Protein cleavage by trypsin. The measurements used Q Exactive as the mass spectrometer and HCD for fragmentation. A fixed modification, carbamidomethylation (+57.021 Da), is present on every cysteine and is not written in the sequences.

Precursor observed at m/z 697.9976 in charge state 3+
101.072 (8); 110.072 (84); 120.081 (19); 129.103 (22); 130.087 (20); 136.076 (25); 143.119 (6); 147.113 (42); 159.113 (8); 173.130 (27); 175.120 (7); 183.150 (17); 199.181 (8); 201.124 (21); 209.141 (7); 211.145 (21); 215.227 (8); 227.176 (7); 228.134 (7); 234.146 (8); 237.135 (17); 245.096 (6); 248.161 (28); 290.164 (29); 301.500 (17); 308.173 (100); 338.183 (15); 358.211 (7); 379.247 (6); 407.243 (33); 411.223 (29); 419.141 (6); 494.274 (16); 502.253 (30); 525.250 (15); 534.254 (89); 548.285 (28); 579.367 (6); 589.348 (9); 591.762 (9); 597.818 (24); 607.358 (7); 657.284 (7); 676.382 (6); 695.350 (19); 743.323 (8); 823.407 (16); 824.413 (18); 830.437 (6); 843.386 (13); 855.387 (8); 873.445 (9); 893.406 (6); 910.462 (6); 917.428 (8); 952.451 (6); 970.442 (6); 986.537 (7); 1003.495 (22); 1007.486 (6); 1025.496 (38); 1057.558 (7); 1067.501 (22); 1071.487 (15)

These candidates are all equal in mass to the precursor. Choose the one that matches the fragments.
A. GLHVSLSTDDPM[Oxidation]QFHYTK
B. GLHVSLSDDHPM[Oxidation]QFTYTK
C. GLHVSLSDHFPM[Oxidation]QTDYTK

GLHVSLSTDDPM[Oxidation]QFHYTK, labeled A. Matched ions (b and y): 18 for A, 9 for B and 9 for C.

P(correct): 99%
Marked peaks: 147.113 (y1 +K) | 248.161 (y2 +T) | 411.223 (y3 +Y) | 548.285 (y4 +H) | 695.350 (y5 +F) | 823.407 (y6 +Q) | 970.442 (y7 +M[Oxidation]) | 1067.501 (y8 +P) | 534.254 (y8 2+) | 591.762 (y9 2+ +D) | 743.323 (y12 2+ +STD) | 843.386 (y14 2+ +SL) | 308.173 (b3 +GLH) | 407.243 (b4 +V) | 494.274 (b5 +S) | 607.358 (b6 +L) | 910.462 (b9 +STD) | 1025.496 (b10 +D) | 129.103 (y1-H2O) | 130.087 (y1-NH3) | 952.451 (y7-H2O) | 502.253 (y8-CH4SO 2+) | 525.250 (y8-H2O 2+) | 290.164 (b3-H2O) | 589.348 (b6-H2O) | 676.382 (b7-H2O) | 1007.486 (b10-H2O) | 143.119 (a2) | 379.247 (a4) | 579.367 (a6) | 173.130 (SL-CO internal) | 201.124 (SL internal) | 209.141 (HV-CO internal) | 237.135 (HV internal) | 245.096 (PM[Oxidation] internal) | 419.141 (STDD internal) | 657.284 (PM[Oxidation]QFH internal) | 101.072 (imm(Q)) | 110.072 (imm(H)) | 120.081 (imm(F)) | 136.076 (imm(Y))